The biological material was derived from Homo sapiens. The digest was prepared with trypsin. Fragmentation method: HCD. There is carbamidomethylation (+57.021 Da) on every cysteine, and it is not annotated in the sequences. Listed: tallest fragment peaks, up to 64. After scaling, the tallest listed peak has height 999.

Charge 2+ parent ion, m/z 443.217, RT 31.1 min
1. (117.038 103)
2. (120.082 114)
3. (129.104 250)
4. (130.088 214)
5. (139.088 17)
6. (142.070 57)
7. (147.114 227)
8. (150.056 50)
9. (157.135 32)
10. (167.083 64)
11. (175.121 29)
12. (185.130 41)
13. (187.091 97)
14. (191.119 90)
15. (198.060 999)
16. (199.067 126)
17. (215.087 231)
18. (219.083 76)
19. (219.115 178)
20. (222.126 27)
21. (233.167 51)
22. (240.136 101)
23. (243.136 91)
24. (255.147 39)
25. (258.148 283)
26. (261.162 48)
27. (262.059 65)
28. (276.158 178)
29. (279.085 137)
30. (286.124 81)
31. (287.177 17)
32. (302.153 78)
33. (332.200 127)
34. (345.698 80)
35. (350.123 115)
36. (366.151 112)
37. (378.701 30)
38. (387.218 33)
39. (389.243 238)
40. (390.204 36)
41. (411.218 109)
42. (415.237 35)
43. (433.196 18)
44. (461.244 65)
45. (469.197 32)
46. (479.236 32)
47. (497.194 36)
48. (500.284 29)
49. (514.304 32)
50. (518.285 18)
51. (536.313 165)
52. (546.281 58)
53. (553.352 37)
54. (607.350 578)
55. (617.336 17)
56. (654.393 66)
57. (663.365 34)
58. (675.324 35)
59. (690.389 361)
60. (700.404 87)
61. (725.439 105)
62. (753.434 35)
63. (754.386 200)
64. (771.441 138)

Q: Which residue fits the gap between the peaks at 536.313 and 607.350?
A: Measured gap 71.037 versus residue mass 71.037: a match to alanine (A).

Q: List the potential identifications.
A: MM[+15.9949]AFLEK (prob. 98%)

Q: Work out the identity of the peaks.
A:
147.114,y1
276.158,y2
389.243,y3
536.313,y4
607.350,y5
754.386,y6
279.085,b2
350.123,b3
497.194,b4
129.104,y1-H2O
130.088,y1-NH3
258.148,y2-H2O
690.389,y6-CH4SO
215.087,b2-CH4SO
286.124,b3-CH4SO
433.196,b4-CH4SO
546.281,b5-CH4SO
675.324,b6-CH4SO
469.197,a4
411.218,parent-CH4SO++
332.200,int AFL
366.151,int M[+15.9949]AF
390.204,int FLE
461.244,int AFLE
479.236,int M[+15.9949]AFL
120.082,imm. F

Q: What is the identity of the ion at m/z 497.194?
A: The m/z 497.194 peak is b4, meaning the first 4 residues (MMAF), charge 1+.

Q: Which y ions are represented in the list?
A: y1, y2, y3, y4, y5 and y6.

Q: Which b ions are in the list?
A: b2, b3 and b4.

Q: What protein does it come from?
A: Protein SHQ1 homolog (SHQ1, Q6PI26), residues 226 to 232.